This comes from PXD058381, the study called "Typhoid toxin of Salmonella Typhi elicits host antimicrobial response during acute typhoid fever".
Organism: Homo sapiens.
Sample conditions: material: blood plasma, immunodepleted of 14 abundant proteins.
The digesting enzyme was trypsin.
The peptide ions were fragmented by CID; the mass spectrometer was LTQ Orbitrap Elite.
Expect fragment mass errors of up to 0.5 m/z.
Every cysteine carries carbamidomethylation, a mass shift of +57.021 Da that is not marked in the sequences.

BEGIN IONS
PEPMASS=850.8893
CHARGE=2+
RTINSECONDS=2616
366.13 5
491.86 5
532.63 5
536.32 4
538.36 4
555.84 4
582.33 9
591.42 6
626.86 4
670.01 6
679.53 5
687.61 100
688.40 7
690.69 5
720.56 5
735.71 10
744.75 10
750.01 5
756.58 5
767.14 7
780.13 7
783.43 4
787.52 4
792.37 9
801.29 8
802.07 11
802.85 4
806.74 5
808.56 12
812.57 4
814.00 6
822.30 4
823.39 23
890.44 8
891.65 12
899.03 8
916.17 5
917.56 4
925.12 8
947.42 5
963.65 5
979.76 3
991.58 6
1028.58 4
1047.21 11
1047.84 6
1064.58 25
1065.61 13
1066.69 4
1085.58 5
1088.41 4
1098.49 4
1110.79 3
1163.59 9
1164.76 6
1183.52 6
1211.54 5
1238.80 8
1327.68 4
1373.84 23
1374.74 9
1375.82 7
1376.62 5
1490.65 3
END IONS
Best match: (fo)-HSQAGQGQSEGSRTSR
Reliability: less likely, 30%
Annotated peaks: 1064.58: y10; 1065.61: y10 isotope; 792.37: y7; 822.30: b8